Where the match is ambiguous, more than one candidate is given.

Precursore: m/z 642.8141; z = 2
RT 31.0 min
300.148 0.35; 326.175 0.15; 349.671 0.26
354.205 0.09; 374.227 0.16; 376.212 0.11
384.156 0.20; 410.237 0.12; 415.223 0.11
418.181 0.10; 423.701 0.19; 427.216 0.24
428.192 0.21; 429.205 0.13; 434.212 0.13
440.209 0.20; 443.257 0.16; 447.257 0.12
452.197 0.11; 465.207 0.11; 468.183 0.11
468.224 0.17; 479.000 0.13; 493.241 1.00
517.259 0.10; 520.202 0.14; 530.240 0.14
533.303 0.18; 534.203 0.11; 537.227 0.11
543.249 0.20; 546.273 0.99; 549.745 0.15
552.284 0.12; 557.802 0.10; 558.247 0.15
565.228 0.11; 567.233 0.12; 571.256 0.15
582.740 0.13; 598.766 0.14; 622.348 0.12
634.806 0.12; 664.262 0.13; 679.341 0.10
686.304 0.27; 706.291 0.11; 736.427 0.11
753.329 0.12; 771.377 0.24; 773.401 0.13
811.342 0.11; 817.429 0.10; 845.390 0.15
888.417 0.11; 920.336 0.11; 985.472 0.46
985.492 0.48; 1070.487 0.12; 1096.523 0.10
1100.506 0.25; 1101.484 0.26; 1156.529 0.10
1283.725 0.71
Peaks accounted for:
y4 415.223
y5 546.273
y7 773.401
y8 888.417
y9 985.472
y9^2 493.241
y10 1100.506
int PDNIM 571.256
Suggested sequence: ALDPDNIMNPGK (high)
Modified residues: none
Molecular formula: C54H89N15O19S
Error: -3.4 ppm
Explained intensity: 26%
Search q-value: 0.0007
From protein: D-lactate dehydrogenase (cytochrome) (BruAb1_1405, Q57C99)
Taxon: Brucella abortus
Observed mass: 1283.614 Da
Stretches of unproven order: A1-L2, N6-I7, N9-K12

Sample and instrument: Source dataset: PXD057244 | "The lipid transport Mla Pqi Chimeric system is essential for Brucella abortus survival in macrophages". This one is from Brucella abortus. Sample conditions: material: cell lysate; extract: Strep-tag affinity pull-down of MpcA (MagStrep XT beads). The peptides result from digestion with trypsin. Instrument used: timsTOF Pro.